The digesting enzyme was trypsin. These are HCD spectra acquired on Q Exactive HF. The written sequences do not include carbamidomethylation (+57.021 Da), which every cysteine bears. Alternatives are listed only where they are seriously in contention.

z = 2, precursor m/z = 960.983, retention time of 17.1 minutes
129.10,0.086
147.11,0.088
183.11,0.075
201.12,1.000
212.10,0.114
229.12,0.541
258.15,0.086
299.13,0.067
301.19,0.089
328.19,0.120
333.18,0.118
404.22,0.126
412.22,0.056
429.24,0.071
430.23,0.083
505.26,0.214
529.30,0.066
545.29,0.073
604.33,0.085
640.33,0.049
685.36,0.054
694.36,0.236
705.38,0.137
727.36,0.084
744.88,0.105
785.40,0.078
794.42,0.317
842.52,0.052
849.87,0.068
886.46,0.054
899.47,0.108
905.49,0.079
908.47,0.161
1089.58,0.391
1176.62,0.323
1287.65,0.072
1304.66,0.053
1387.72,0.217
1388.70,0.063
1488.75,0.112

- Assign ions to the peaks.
  y1 +K 147.11
y3 +GE 333.18
y4 +A 404.22
y5 +T 505.26
y6 +V 604.33
y7 +T 705.38
y9 +SL 905.49
y11 +PS 1089.58
y11^2 545.29
y12 +S 1176.62
y13 +Q 1304.66
y1-18 129.10
y13-17 1287.65
y14-18 1387.72
y14-17 1388.70
y14-18^2 694.36
a3 258.15
internal DIV 328.19

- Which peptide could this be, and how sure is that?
  GDIVMTQSPSSLTVTAGEK [confident]

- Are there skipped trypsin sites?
  No missed sites.

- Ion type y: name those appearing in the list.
  y1, y3, y4, y5, y6, y7, y9, y11, y12 and y13.